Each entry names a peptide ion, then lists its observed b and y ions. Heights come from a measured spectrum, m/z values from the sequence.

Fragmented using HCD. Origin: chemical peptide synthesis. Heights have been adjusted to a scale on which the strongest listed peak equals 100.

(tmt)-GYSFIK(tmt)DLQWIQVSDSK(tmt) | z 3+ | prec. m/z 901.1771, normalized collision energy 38
	287.192 | 15 <b1>
	376.276 | 28 <y1>
	450.255 | 13 <b2>
	463.308 | 100 <y2>
	537.287 | 10 <b3>
	577.852 | 11 <b6^2>
	578.335 | 20 <y3>
	635.366 | 94 <b7^2>
	665.367 | 52 <y4>
	684.355 | 16 <b4>
	691.908 | 25 <b8^2>
	755.937 | 75 <b9^2>
	764.435 | 33 <y5>
	797.440 | 11 <b5>
	848.977 | 27 <b10^2>
	892.494 | 34 <y6>
	905.519 | 12 <b11^2>
	953.046 | 1 <y12^2>
	969.548 | 10 <b12^2>
	1005.578 | 20 <y7>
	1019.082 | 2 <b13^2>
	1154.697 | 3 <b6>
	1191.657 | 8 <y8>
	1269.724 | 7 <b7>
	1319.716 | 2 <y9>
	1432.800 | 3 <y10>
	1510.867 | 2 <b9>

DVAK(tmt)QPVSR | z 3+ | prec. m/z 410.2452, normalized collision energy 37
	175.119 | 98 <y1>
	215.103 | 43 <b2>
	229.640 | 7 <y4^2>
	262.151 | 15 <y2>
	286.140 | 4 <b3>
	361.219 | 12 <y3>
	458.272 | 100 <y4>
	472.298 | 14 <y6^2>
	507.816 | 26 <y7^2>
	586.331 | 11 <y5>
	643.398 | 13 <b4>
	771.456 | 6 <b5>

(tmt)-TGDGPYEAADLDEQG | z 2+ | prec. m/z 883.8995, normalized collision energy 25
	204.098 | 66 <y2>
	331.218 | 9 <b1>
	333.140 | 14 <y3>
	448.167 | 12 <y4>
	503.266 | 41 <b3>
	560.288 | 13 <b4>
	561.251 | 9 <y5>
	676.278 | 5 <y6>
	820.404 | 79 <b6>
	949.446 | 100 <b7>
	1020.484 | 59 <b8>
	1091.521 | 81 <b9>
	1206.548 | 96 <b10>
	1319.632 | 61 <b11>
	1434.659 | 37 <b12>
	1563.701 | 37 <b13>

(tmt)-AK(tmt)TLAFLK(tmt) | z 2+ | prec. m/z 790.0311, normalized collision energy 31
	301.207 | 13 <b1>
	376.276 | 100 <y1>
	472.321 | 8 <b5^2>
	489.360 | 33 <y2>
	545.855 | 21 <b6^2>
	602.397 | 19 <b7^2>
	636.428 | 37 <y3>
	639.931 | 33 <y7^2>
	658.465 | 30 <b2>
	707.465 | 33 <y4>
	820.549 | 22 <y5>
	872.597 | 25 <b4>
	921.597 | 32 <y6>
	943.634 | 40 <b5>
	1090.703 | 45 <b6>
	1203.786 | 63 <b7>
	1278.855 | 11 <y7>

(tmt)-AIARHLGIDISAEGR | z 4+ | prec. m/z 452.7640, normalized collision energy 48
	175.119 | 70 <y1>
	232.140 | 100 <y2>
	260.168 | 3 <b5^3>
	301.207 | 50 <b1>
	321.218 | 54 <b4^2>
	361.183 | 46 <y3>
	389.748 | 35 <b5^2>
	414.291 | 42 <b2>
	432.220 | 47 <y4>
	446.290 | 9 <b6^2>
	474.801 | 39 <b7^2>
	485.328 | 35 <b3>
	519.252 | 68 <y5>
	531.343 | 6 <b8^2>
	588.856 | 20 <b9^2>
	632.336 | 5 <y6>
	641.430 | 23 <b4>
	747.363 | 3 <y7>
	778.489 | 4 <b5>
	948.594 | 13 <b7>

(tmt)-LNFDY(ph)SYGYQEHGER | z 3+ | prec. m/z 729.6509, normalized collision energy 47
	175.119 | 41 <y1>
	181.095 | 7 <y3^2>
	249.625 | 7 <y4^2>
	304.162 | 6 <y2>
	343.254 | 41 <b1>
	361.183 | 32 <y3>
	457.297 | 59 <b2>
	498.242 | 37 <y4>
	604.366 | 16 <b3>
	613.265 | 2 <y10^2>
	627.284 | 13 <y5>
	719.393 | 100 <b4>
	755.343 | 9 <y6>
	918.406 | 5 <y7>
	962.422 | 8 <b5>
	975.428 | 14 <y8>
	1049.454 | 3 <b6>
	1138.491 | 4 <y9>

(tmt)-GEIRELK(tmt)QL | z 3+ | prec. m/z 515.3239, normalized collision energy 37
	132.102 | 5 <y1>
	260.160 | 5 <y2>
	287.192 | 6 <b1>
	343.213 | 17 <b4^2>
	407.735 | 9 <b5^2>
	416.234 | 85 <b2>
	464.277 | 3 <b6^2>
	508.327 | 23 <y6^2>
	529.318 | 18 <b3>
	564.869 | 100 <y7^2>
	617.418 | 24 <y3>
	642.906 | 3 <b7^2>
	685.419 | 18 <b4>
	730.502 | 11 <y4>
	859.545 | 9 <y5>
	927.546 | 3 <b6>

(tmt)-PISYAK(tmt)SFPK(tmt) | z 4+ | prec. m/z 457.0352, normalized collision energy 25
	237.168 | 13 <y2^2>
	310.702 | 1 <y3^2>
	376.276 | 11 <y1>
	473.328 | 100 <y2>
	532.847 | 15 <y5^2>
	559.852 | 6 <b6^2>
	568.366 | 14 <y6^2>
	603.368 | 3 <b7^2>
	620.397 | 7 <y3>
	676.903 | 9 <b8^2>
	690.402 | 3 <b4>
	707.429 | 20 <y4>

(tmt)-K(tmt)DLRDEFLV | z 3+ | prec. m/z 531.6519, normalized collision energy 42
	118.086 | 20 <y1>
	231.170 | 14 <y2>
	294.218 | 8 <b1^2>
	351.731 | 100 <b2^2>
	408.273 | 14 <b3^2>
	543.837 | 36 <b5^2>
	608.359 | 52 <b6^2>
	681.893 | 16 <b7^2>
	702.455 | 28 <b2>
	891.493 | 29 <y7>

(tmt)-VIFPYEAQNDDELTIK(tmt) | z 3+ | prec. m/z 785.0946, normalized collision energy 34
	329.239 | 16 <b1>
	376.276 | 88 <y1>
	442.323 | 36 <b2>
	489.360 | 57 <y2>
	589.391 | 100 <b3>
	590.407 | 96 <y3>
	703.492 | 34 <y4>
	832.534 | 12 <y5>
	849.507 | 31 <b5>
	947.561 | 14 <y6>
	978.550 | 47 <b6>
	1049.587 | 29 <b7>
	1062.588 | 11 <y7>
	1176.631 | 10 <y8>
	1177.646 | 17 <b8>
	1291.688 | 3 <b9>